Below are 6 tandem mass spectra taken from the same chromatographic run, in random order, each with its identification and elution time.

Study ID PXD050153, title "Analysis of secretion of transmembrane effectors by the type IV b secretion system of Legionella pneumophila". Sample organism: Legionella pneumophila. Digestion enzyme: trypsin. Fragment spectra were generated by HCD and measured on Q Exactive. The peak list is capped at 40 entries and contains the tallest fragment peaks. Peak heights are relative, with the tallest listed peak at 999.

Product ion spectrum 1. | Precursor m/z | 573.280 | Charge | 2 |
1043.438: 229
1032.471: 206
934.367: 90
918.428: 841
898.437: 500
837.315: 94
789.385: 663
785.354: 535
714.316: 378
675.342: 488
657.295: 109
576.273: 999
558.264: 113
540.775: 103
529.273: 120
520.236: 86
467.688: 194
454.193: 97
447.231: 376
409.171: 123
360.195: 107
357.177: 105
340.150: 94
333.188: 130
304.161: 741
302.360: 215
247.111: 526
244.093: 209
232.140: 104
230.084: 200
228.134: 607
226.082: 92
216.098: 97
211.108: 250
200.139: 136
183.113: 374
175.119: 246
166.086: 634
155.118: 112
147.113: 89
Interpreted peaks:
- 175.119: y(1)
- 232.140: y(2)
- 333.188: y(3)
- 447.231: y(4)
- 576.273: y(5)
- 675.342: y(6)
- 789.385: y(7)
- 918.428: y(8)
- 1032.471: y(9)
- 228.134: b(2)
- 357.177: b(3)
- 558.264: y(5)-H2O
- 211.108: b(2)-NH3
- 340.150: b(3)-NH3
- 454.193: b(4)-NH3
- 200.139: a(2)
- 216.098: int NT
- 244.093: int NQ[+0.9840]
Ranking:
  LNQ[+0.9840]NVENTGR - near certain
RT: 10.6 min

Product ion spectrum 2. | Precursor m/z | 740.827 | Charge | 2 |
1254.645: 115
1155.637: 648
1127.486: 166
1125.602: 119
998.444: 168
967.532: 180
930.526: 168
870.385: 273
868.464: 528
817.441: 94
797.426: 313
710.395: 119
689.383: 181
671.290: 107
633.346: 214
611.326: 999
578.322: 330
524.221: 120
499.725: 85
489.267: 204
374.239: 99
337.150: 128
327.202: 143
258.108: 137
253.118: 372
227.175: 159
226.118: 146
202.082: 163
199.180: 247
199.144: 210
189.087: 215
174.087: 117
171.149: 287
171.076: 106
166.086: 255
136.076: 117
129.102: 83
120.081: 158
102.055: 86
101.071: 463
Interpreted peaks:
- 166.086: y(1)
- 253.118: y(2)
- 202.082: b(2)
- 524.221: b(6)
- 671.290: b(7)
- 870.385: b(9)
- 998.444: b(10)
- 499.725: b(10)^2+
- 1127.486: b(11)
- 174.087: a(2)
- 101.071: Q immonium
- 102.055: E immonium
- 120.081: F immonium
Ranking:
  NSGGAHFAQQETSF - near certain
RT: 20.7 min

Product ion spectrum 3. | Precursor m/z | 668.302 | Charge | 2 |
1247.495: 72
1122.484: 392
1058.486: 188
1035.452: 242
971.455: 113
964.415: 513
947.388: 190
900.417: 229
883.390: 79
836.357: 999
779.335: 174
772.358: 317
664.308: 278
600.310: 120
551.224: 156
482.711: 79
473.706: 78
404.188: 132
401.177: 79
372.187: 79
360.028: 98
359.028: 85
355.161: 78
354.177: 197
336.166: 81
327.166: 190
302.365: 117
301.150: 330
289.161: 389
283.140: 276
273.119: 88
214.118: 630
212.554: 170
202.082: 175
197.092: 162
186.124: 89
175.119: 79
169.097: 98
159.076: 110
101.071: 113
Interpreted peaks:
- 175.119: y(1)
- 289.161: y(2)
- 404.188: y(3)
- 551.224: y(4)
- 664.308: y(5)
- 779.335: y(6)
- 836.357: y(7)
- 964.415: y(8)
- 482.711: y(8)^2+
- 1035.452: y(9)
- 1122.484: y(10)
- 214.118: b(2)
- 301.150: b(3)
- 372.187: b(4)
- 600.310: y(5)-CH4SO
- 772.358: y(7)-CH4SO
- 900.417: y(8)-CH4SO
- 947.388: y(8)-NH3
- 473.706: y(8)-H2O^2+
- 971.455: y(9)-CH4SO
- 1058.486: y(10)-CH4SO
- 197.092: b(2)-NH3
- 283.140: b(3)-H2O
- 354.177: b(4)-H2O
- 355.161: b(4)-NH3
- 186.124: a(2)
- 159.076: int SA
- 202.082: int NS
- 273.119: int NSA
- 401.177: int NSAQ
- 101.071: Q immonium
Ranking:
  VNSAQGDLM[+15.9949]DNR - near certain
RT: 10.3 min

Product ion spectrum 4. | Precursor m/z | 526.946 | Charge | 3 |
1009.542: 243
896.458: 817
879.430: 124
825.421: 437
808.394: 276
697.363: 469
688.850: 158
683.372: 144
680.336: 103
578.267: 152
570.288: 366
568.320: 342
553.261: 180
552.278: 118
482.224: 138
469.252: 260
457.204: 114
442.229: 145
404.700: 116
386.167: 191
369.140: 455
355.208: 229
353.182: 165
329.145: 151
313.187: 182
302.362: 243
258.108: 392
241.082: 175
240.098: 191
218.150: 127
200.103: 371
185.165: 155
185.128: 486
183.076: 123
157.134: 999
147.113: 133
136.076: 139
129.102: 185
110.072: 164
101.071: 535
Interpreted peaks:
- 147.113: y(1)
- 218.150: y(2)
- 355.208: y(3)
- 469.252: y(4)
- 568.320: y(5)
- 697.363: y(6)
- 825.421: y(7)
- 896.458: y(8)
- 1009.542: y(9)
- 185.128: b(2)
- 313.187: b(3)
- 442.229: b(4)
- 570.288: b(5)
- 683.372: b(6)
- 129.102: y(1)-H2O
- 680.336: y(6)-NH3
- 808.394: y(7)-NH3
- 404.700: y(7)-NH3^2+
- 879.430: y(8)-NH3
- 688.850: y(12)-H2O^2+
- 552.278: b(5)-H2O
- 553.261: b(5)-NH3
- 157.134: a(2)
- 200.103: int AQ
- 240.098: int QE-H2O
- 258.108: int QE
- 329.145: int AQE
- 386.167: int QEQ
- 457.204: int AQEQ
- 101.071: Q immonium
- 110.072: H immonium
Ranking:
  LAQEQIAQQ[+0.9840]VNHAK - near certain
RT: 17.9 min

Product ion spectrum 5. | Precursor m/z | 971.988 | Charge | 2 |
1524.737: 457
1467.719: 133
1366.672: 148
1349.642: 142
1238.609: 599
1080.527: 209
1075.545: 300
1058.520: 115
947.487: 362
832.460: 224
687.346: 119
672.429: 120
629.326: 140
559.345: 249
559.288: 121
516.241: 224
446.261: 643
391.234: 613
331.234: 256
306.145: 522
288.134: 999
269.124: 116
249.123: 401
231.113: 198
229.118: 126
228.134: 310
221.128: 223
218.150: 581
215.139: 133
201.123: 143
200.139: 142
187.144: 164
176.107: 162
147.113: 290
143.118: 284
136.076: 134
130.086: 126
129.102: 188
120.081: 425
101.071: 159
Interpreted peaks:
- 147.113: y(1)
- 218.150: y(2)
- 331.234: y(3)
- 446.261: y(4)
- 559.345: y(5)
- 672.429: y(6)
- 832.460: y(7)
- 947.487: y(8)
- 1075.545: y(9)
- 1238.609: y(10)
- 1366.672: y(11)
- 1467.719: y(12)
- 1524.737: y(13)
- 249.123: b(2)
- 306.145: b(3)
- 129.102: y(1)-H2O
- 130.086: y(1)-NH3
- 200.139: y(2)-H2O
- 201.123: y(2)-NH3
- 1058.520: y(9)-NH3
- 1349.642: y(11)-NH3
- 231.113: b(2)-H2O
- 288.134: b(3)-H2O
- 559.288: b(6)-H2O
- 687.346: b(7)-H2O
- 221.128: a(2)
- 228.134: int GIG
- 229.118: int ID
- 101.071: Q immonium
- 120.081: F immonium
- 136.076: Y immonium
Ranking:
  FTGIGTQYQDC[+57.0215]LIDIAK - near certain
RT: 41.0 min

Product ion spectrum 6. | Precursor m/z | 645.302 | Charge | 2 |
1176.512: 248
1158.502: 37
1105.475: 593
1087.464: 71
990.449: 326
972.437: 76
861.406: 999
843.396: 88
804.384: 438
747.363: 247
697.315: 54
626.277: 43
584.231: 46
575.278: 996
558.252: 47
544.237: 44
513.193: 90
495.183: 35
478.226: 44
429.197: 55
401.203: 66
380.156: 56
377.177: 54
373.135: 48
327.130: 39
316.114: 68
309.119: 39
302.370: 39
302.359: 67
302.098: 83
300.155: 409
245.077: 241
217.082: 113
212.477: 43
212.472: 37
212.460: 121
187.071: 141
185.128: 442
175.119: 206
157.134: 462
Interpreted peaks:
- 175.119: y(1)
- 377.177: y(3)
- 478.226: y(4)
- 575.278: y(5)
- 747.363: y(7)
- 804.384: y(8)
- 861.406: y(9)
- 990.449: y(10)
- 1105.475: y(11)
- 1176.512: y(12)
- 185.128: b(2)
- 300.155: b(3)
- 429.197: b(4)
- 558.252: y(5)-NH3
- 843.396: y(9)-H2O
- 972.437: y(10)-H2O
- 1087.464: y(11)-H2O
- 544.237: y(11)-H2O^2+
- 1158.502: y(12)-H2O
- 626.277: b(7)-H2O
- 697.315: b(8)-H2O
- 157.134: a(2)
- 401.203: a(4)
- 187.071: int AD
- 217.082: int DE-CO
- 245.077: int DE
- 302.098: int DEG
- 316.114: int ADE
- 373.135: int ADEG
Ranking:
  IADEGGTAPTSDR - near certain
RT: 9.6 min